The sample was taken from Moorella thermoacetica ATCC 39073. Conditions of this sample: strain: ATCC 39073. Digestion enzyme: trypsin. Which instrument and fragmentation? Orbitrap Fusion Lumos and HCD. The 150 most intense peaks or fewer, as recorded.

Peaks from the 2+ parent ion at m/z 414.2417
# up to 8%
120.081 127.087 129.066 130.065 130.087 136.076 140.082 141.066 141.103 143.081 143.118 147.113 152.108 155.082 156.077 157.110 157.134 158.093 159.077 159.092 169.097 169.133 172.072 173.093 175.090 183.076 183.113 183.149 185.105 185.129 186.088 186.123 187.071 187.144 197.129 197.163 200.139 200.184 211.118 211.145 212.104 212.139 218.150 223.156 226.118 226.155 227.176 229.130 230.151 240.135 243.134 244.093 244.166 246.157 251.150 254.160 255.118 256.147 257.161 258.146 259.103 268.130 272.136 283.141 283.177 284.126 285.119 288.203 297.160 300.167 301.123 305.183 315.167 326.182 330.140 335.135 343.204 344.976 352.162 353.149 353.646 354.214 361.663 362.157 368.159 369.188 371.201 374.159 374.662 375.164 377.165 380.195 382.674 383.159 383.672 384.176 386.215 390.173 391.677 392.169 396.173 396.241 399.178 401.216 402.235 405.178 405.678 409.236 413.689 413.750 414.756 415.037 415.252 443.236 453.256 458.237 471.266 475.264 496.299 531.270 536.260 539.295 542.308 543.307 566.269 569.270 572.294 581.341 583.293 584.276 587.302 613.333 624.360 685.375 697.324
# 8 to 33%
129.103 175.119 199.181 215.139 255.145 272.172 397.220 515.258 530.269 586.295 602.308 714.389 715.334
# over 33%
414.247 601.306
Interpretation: IIASGNPR (99%)
PTMs: none | Precursor error: +3.3 ppm | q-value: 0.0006
Interpreted peaks: 175.119 (y1+); 272.172 (y2+); 386.215 (y3+); 443.236 (y4+); 530.269 (y5+); 601.306 (y6+); 714.389 (y7+); 227.176 (b2+); 157.110 (y1-H2O+); 158.093 (y1-NH3+); 254.160 (y2-H2O+); 255.145 (y2-NH3+); 369.188 (y3-NH3+); 583.293 (y6-H2O+); 584.276 (y6-NH3+); 199.181 (a2+); 141.066 (internal AS-H2O); 157.134 (internal IA-CO); 159.077 (internal AS); 172.072 (internal GN); 185.129 (internal IA); 212.104 (internal NP); 259.103 (internal SGN); 330.140 (internal ASGN); 200.184 (a2+ 13C); 256.147 (y2-NH3+ 13C); 531.270 (y5+ 13C); 602.308 (y6+ 13C)